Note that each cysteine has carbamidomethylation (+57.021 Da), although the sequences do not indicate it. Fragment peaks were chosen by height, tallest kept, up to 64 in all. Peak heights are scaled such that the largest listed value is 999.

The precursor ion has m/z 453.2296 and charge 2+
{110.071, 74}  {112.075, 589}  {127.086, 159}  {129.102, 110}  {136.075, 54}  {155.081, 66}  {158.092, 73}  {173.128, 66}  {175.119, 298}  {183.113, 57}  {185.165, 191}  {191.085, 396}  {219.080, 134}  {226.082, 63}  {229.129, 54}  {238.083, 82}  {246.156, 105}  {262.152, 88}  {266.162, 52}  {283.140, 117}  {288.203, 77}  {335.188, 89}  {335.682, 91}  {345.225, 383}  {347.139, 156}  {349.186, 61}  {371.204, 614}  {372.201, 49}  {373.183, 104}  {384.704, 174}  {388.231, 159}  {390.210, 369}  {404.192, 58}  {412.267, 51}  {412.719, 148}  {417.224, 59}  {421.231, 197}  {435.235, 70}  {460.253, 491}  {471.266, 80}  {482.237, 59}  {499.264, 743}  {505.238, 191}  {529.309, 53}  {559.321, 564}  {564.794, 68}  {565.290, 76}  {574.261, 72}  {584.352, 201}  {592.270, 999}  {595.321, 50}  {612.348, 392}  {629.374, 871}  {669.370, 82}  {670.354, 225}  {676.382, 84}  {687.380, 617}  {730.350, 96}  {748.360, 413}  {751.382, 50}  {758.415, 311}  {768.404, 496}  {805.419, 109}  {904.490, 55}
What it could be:
#1 M(+15.99)AQVDVAR (0.99)
Monoisotopic mass: 904.4437 Da | Precursor error: +1.1 ppm | Intensity explained: 34% | Backbone bonds with an ion: 7 of 7 | Species: Mycobacterium tuberculosis | Neutral mass: 904.445 Da | Order not fixed by the main ion series: none
Labelled peaks: [(155.081, "b2-CH4SO"), (158.092, "y1-NH3"), (175.119, "y1"), (191.085, "a2"), (219.080, "b2"), (229.129, "y2-NH3"), (246.156, "y2"), (283.140, "b3-CH4SO"), (335.188, "y6-H2O++"), (335.682, "y6-NH3++"), (345.225, "y3"), (347.139, "b3"), (421.231, "precursor-CH4SO++"), (460.253, "y4"), (559.321, "y5"), (669.370, "y6-H2O"), (670.354, "y6-NH3"), (687.380, "y6"), (758.415, "y7")]
Likely interfering peptide: LVQNVEYTHKK, charge 3, m/z 453.59; its peaks: y3 412.267, y5 676.382, y6 805.419, y7 904.490

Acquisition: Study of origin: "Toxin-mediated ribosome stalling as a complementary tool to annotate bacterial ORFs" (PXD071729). Sampled organism(s): Mycobacterium tuberculosis H37Rv. enzyme=trypsin. The instrument used was Orbitrap Eclipse.